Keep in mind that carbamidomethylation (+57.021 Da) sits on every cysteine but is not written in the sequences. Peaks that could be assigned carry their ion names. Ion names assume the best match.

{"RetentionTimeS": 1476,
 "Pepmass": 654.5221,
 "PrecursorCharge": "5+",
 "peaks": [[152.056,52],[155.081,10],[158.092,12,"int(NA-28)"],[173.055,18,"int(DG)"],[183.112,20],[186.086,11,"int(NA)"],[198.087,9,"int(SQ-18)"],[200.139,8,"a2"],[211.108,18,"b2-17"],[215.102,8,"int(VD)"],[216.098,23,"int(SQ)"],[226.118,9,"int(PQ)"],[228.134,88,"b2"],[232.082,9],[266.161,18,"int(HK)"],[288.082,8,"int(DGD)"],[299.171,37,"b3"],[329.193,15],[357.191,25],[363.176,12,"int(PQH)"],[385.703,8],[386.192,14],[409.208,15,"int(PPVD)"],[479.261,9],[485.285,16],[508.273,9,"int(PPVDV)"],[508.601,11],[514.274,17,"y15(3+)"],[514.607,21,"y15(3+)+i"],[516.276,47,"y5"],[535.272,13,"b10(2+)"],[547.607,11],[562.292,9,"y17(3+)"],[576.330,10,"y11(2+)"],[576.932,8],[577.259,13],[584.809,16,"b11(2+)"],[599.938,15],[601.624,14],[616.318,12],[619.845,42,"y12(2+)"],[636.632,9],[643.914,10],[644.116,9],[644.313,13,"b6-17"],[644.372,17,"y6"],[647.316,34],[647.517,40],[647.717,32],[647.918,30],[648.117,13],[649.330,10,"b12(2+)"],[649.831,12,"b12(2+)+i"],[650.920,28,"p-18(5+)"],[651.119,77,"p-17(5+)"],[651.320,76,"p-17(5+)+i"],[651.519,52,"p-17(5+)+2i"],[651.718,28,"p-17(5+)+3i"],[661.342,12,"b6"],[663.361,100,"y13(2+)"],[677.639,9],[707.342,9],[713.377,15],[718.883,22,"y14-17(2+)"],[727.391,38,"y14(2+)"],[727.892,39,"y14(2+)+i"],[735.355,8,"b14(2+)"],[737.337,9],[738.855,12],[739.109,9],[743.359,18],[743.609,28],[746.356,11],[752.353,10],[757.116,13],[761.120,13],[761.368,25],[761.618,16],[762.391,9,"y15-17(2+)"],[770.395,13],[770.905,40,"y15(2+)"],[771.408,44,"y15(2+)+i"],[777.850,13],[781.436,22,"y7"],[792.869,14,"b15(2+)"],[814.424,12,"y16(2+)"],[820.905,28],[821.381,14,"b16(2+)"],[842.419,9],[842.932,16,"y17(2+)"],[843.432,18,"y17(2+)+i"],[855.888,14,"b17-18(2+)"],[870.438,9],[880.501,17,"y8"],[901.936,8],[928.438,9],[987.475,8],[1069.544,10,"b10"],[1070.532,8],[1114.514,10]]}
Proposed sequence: LNAPQHPPVDVEDGDGSSQSSSALVHKPSANK (99%)
Calculated monoisotopic mass: 3267.5756 Da | Matched intensity: 62% | Bonds covered: 18 of 31 | Precursor neutral mass: 3267.574 Da | Order not fixed by the main ion series: L1-N2, P4-H6, P7-D10, D13-G14, S22-L24, P28-K32

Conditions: Proteolysis: trypsin. Fragmentation type: HCD.